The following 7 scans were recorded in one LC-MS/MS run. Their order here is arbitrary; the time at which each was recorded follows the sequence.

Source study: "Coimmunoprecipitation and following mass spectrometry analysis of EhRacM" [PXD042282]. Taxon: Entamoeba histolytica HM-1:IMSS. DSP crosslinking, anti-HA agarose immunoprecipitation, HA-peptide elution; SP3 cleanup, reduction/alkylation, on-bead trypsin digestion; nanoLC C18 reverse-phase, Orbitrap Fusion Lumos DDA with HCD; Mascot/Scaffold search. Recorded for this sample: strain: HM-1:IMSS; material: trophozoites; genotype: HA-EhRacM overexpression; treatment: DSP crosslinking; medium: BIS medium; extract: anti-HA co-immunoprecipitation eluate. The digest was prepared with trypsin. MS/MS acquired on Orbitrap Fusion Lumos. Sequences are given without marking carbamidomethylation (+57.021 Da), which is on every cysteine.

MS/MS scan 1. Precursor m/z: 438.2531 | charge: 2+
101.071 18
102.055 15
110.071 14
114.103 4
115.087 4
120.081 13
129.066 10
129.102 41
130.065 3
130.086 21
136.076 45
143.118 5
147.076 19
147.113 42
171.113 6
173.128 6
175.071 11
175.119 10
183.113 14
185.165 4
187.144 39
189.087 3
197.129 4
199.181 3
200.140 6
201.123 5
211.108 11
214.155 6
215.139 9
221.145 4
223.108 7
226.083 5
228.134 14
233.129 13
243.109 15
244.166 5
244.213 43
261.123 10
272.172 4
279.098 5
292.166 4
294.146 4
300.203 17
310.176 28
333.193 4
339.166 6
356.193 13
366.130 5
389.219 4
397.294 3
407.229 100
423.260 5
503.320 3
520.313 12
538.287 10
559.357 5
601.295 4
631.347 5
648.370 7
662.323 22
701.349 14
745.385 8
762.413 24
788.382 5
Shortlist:
#1 LNQIPYK	99%
Identified fragments:
Imm-Q: 101.071
y1-H2O: 129.102
y1-NH3: 130.086
Imm-Y: 136.076
y1: 147.113
a2: 200.140
b2-NH3: 211.108
b2: 228.134
int. PY-CO: 233.129
int. NQ: 243.109
int. PY: 261.123
y2-H2O: 292.166
y2: 310.176
b3-NH3: 339.166
b3: 356.193
y3-H2O: 389.219
y3: 407.229
y4: 520.313
y5-NH3: 631.347
y5: 648.370
y6-NH3: 745.385
y6: 762.413
RT (min): 38.4

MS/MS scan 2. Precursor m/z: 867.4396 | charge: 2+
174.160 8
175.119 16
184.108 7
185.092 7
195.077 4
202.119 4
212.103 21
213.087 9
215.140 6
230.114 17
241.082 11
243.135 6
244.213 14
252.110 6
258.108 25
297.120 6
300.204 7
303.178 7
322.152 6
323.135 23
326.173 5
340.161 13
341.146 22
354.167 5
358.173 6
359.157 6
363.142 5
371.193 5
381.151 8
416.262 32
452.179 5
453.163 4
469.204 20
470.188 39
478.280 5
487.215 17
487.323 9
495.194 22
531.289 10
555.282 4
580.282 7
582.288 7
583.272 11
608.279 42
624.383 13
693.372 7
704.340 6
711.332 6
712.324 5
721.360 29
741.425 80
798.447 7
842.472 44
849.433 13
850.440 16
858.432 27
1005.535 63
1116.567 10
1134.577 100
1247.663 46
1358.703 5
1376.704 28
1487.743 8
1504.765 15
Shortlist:
#1 QTQEIEYTPIDIQR	99%
Identified fragments:
y1: 175.119
a2: 202.119
b2-H2O: 212.103
b2-NH3: 213.087
int. EI-CO: 215.140
b2: 230.114
int. EI: 243.135
int. QE: 258.108
y2: 303.178
int. PID: 326.173
b3-H2O: 340.161
b3-NH3: 341.146
b3: 358.173
int. TQE: 359.157
int. QEI: 371.193
y3: 416.262
b4-H2O: 469.204
b4-NH3: 470.188
b4: 487.215
y4: 531.289
b5-H2O: 582.288
b5-NH3: 583.272
b6-H2O: 711.332
y6: 741.425
y7: 842.472
p-H2O++: 858.432
y8: 1005.535
y9-H2O: 1116.567
y9: 1134.577
y10: 1247.663
y11-H2O: 1358.703
y11: 1376.704
y12-NH3: 1487.743
y12: 1504.765
RT (min): 60.1

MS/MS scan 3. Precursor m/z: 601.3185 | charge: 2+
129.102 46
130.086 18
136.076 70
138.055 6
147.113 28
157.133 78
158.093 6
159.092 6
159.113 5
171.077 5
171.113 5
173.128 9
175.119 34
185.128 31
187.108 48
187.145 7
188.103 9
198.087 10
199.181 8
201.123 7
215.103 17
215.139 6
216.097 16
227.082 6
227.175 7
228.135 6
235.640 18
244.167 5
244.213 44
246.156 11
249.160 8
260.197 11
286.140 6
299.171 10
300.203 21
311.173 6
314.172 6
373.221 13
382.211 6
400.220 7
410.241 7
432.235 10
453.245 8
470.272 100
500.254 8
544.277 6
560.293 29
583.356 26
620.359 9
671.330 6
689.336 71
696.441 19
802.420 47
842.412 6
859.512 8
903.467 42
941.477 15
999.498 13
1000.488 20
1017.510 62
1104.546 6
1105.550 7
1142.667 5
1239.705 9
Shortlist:
#1 ALNTLEQWAR	99%
Identified fragments:
a2: 157.133
y1-NH3: 158.093
Imm-W: 159.092
y1: 175.119
b2: 185.128
int. TL-CO: 187.145
int. NT-CO: 188.103
int. NT-H2O: 198.087
int. TL: 215.139
int. NT: 216.097
int. LN: 228.135
y2: 246.156
b3: 299.171
b4-H2O: 382.211
b4: 400.220
y3: 432.235
y8-H2O++: 500.254
y4: 560.293
y5-H2O: 671.330
y5: 689.336
y6: 802.420
y7: 903.467
y8-H2O: 999.498
y8-NH3: 1000.488
y8: 1017.510
RT (min): 62.0

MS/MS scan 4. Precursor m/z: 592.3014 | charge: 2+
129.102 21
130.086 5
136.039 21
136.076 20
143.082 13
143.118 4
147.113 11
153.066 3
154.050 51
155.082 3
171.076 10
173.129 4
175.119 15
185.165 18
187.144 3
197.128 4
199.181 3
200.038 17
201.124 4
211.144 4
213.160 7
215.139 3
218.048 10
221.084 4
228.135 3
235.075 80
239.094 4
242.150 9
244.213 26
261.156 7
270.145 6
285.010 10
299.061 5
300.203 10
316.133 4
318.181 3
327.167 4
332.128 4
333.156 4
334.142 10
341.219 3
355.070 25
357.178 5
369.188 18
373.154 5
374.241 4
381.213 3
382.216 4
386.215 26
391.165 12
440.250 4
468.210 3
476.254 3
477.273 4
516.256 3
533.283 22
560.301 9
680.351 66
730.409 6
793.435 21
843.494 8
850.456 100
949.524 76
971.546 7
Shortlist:
#1 SM(ox)VGIFFPNR	99%
Identified fragments:
b2-CH4SO: 171.076
y1: 175.119
b2: 235.075
b3-CH4SO: 270.145
b3-H2O: 316.133
int. GIF: 318.181
b4-CH4SO: 327.167
b3: 334.142
y3-NH3: 369.188
b4-H2O: 373.154
y3: 386.215
b4: 391.165
b5-CH4SO: 440.250
y4-NH3: 516.256
y4: 533.283
p-CH4SO++: 560.301
y5: 680.351
y6: 793.435
y7: 850.456
y8: 949.524
RT (min): 64.3

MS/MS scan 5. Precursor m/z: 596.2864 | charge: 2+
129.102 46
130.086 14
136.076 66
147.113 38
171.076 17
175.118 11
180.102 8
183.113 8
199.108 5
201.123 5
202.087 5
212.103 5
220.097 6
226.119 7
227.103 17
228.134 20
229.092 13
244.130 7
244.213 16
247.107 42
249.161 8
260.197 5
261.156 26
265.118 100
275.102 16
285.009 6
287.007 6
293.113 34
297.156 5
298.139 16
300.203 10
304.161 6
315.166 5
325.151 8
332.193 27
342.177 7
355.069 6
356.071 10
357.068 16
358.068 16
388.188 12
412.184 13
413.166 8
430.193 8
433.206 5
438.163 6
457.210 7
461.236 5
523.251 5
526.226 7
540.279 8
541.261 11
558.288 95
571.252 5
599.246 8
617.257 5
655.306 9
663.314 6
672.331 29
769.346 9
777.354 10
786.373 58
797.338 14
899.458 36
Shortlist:
#1 EYLNNPEANK	99%
Identified fragments:
y1-H2O: 129.102
y1-NH3: 130.086
Imm-Y: 136.076
y1: 147.113
int. PE-CO: 199.108
int. NP: 212.103
int. PE: 227.103
int. LN: 228.134
int. NN: 229.092
y2-NH3: 244.130
y2: 261.156
a2: 265.118
b2-H2O: 275.102
b2: 293.113
int. PEA: 298.139
y3-NH3: 315.166
y3: 332.193
int. LNN: 342.177
b3-H2O: 388.188
int. NPEA: 412.184
y4: 461.236
y9-NH3++: 523.251
y5-H2O: 540.279
y5-NH3: 541.261
y5: 558.288
b5-NH3: 617.257
y6-NH3: 655.306
y6: 672.331
y7-NH3: 769.346
y7: 786.373
y8: 899.458
RT (min): 34.0

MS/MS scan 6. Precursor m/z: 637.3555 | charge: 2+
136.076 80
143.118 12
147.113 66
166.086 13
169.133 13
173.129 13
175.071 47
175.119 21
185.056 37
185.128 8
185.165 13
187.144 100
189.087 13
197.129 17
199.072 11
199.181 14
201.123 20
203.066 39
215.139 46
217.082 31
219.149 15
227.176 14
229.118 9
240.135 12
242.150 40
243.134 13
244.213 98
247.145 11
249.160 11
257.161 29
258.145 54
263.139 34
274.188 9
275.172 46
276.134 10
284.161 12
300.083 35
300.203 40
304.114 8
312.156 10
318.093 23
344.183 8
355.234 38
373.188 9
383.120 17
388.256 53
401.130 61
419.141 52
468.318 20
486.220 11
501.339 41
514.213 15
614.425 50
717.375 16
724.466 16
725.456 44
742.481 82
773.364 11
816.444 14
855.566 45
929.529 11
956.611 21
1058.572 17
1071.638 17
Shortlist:
#1 DSDTIQLLIQK	99%
Identified fragments:
y1: 147.113
a2: 175.071
b2-H2O: 185.056
int. TI-CO: 187.144
int. DT-CO: 189.087
int. TI-H2O: 197.129
int. DT-H2O: 199.072
int. LL-CO: 199.181
b2: 203.066
int. TI: 215.139
int. DT: 217.082
int. LL: 227.176
int. IQ: 242.150
y2-H2O: 257.161
y2-NH3: 258.145
y2: 275.172
b3-H2O: 300.083
int. SDT: 304.114
b3: 318.093
int. IQL: 355.234
y3: 388.256
b4-H2O: 401.130
b4: 419.141
int. IQLL: 468.318
y4: 501.339
b5-H2O: 514.213
y5: 614.425
y6-NH3: 725.456
y6: 742.481
b7: 773.364
y7: 855.566
y8: 956.611
y9: 1071.638
RT (min): 67.0

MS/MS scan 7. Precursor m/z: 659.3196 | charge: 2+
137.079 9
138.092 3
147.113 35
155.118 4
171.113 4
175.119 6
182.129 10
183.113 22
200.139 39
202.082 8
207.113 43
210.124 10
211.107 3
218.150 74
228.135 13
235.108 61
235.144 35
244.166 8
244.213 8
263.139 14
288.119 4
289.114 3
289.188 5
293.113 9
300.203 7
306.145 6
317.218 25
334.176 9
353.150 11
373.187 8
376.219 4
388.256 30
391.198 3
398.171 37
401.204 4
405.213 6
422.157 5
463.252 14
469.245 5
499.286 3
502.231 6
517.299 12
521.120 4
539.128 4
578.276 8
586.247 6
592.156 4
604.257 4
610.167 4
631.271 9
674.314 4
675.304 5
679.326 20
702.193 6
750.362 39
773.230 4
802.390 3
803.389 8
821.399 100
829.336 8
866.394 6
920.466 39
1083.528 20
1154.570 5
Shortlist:
#1 YAYVAATDSSAAK	99%
Identified fragments:
y1: 147.113
int. VA: 171.113
y2-H2O: 200.139
a2: 207.113
y2: 218.150
b2: 235.108
int. YV-CO: 235.144
int. YV: 263.139
int. ATD: 288.119
y3: 289.188
int. AYV: 334.176
y4: 376.219
b3: 398.171
int. AYVA: 405.213
y5: 463.252
y6: 578.276
y7: 679.326
y8: 750.362
y9-H2O: 803.389
y9: 821.399
y10: 920.466
y11: 1083.528
y12: 1154.570
RT (min): 36.6